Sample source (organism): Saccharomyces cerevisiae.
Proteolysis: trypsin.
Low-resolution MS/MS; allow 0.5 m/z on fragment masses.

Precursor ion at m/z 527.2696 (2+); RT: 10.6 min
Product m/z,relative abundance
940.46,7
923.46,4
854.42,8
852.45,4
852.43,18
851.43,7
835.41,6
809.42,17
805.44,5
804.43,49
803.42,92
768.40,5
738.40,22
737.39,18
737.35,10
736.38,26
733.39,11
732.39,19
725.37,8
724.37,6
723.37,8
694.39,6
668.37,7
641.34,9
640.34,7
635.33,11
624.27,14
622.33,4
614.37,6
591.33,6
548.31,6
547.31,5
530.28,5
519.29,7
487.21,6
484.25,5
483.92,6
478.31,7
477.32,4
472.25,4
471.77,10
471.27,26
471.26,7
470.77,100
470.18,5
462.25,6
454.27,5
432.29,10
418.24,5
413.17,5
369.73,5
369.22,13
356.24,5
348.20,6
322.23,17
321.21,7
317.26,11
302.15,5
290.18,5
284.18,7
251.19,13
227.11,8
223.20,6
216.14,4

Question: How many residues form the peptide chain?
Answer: Residue count: 10.

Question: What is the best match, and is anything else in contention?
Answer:
* IHAGQDDLGK, 99%

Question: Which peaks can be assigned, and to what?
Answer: a(2) (223.20), b(2) (251.19), y(3) (317.26), b(3) (322.23), b(7)++ (369.22), y(4) (432.29), y(9)++ (470.77), y(5)-NH3 (530.28), y(5) (547.31), b(6) (622.33), y(7) (732.39), y(7) isotope (733.39), b(7) (737.39), y(8) (803.42), y(8) isotope (804.43), y(9)-NH3 (923.46), y(9) (940.46)

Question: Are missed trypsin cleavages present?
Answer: No site was missed.